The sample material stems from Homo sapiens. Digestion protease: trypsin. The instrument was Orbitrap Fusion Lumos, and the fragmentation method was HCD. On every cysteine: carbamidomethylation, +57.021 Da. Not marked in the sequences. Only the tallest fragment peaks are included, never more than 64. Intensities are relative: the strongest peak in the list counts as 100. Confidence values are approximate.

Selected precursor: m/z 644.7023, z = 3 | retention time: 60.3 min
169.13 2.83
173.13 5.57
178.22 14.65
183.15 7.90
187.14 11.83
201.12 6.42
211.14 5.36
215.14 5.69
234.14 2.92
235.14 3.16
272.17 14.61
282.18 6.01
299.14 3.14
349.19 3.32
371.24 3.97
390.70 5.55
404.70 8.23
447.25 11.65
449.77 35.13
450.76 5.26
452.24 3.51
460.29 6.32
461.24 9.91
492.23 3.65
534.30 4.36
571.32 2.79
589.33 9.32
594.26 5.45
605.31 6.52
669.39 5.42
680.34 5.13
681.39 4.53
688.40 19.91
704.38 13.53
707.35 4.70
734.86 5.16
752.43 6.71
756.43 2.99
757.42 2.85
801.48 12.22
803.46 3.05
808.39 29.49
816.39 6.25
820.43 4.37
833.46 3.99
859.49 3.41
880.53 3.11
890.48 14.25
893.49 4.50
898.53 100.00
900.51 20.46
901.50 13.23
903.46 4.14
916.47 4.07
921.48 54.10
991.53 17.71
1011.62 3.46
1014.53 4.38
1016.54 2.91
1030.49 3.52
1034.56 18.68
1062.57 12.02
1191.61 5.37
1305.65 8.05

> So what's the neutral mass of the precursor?
1931.085 Da, i.e. (m/z − 1.00728) × 3.

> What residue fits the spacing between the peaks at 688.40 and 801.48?
Gap of 113.08 observed, consistent with residue mass 113.08 for leucine or isoleucine (L/I).

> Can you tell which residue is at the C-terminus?
It is lysine (K).

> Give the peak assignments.
460.29 -> y3 +K[GG]AK, 589.33 -> y4 +E, 688.40 -> y5 +V, 801.48 -> y6 +L, 898.53 -> y7 +P, 449.77 -> y7²⁺, 1011.62 -> y8 +I, 859.49 -> y14²⁺, 215.14 -> b2 +TL, 680.34 -> b6, 808.39 -> b7 +Q, 404.70 -> b7²⁺, 921.48 -> b8 +L, 461.24 -> b8²⁺, 1034.56 -> b9 +I, 893.49 -> b15²⁺, 201.12 -> y2-NH3, 571.32 -> y4-H2O, 880.53 -> y7-H2O, 903.46 -> b8-H2O, 452.24 -> b8-H2O²⁺, 187.14 -> a2, 183.15 -> internal IP-CO, 211.14 -> internal IP, 681.39 -> internal PLVEK[GG], 752.43 -> internal PLVEK[GG]A

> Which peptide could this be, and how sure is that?
* TLAEHQQLIPLVEK[GG]AK, probability 90%
* TLAEHQQLIPLVEKAK[GG], probability 5%
Same sequence; the site is what is uncertain.

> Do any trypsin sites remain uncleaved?
No.